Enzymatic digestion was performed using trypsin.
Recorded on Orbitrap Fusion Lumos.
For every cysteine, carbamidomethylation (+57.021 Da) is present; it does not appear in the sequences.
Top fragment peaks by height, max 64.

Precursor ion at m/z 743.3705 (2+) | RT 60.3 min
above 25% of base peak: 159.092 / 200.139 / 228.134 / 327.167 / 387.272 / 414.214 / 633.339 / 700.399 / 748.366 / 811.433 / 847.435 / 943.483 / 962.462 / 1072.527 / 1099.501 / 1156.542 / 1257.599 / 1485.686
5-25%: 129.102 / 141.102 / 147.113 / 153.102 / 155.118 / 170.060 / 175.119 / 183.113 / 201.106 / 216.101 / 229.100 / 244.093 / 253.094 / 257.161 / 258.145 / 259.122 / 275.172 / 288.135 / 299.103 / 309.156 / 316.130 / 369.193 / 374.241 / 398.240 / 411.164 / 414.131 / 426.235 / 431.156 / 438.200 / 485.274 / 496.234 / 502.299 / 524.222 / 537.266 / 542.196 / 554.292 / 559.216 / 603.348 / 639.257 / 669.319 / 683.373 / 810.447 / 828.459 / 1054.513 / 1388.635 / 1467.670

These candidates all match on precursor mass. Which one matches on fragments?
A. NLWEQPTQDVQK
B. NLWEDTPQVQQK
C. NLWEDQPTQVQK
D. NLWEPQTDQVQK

Which one? C, NLWEDQPTQVQK. Matching b and y ions: 7 for A, 8 for B, 11 for C and 8 for D.

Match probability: 99%
Peak labels: 147.113 -> y1, 275.172 -> y2, 374.241 -> y3, 502.299 -> y4, 603.348 -> y5, 700.399 -> y6, 828.459 -> y7, 943.483 -> y8, 1072.527 -> y9, 228.134 -> b2, 414.214 -> b3, 129.102 -> y1-H2O, 257.161 -> y2-H2O, 258.145 -> y2-NH3, 485.274 -> y4-NH3, 683.373 -> y6-NH3, 810.447 -> y7-H2O, 811.433 -> y7-NH3, 1054.513 -> y9-H2O, 200.139 -> a2, 244.093 -> int. DQ, 288.135 -> int. WE-CO, 309.156 -> int. QPT-H2O, 316.130 -> int. WE, 327.167 -> int. QPT, 426.235 -> int. PTQV, 431.156 -> int. WED, 554.292 -> int. PTQVQ, 559.216 -> int. WEDQ, 159.092 -> imm(W)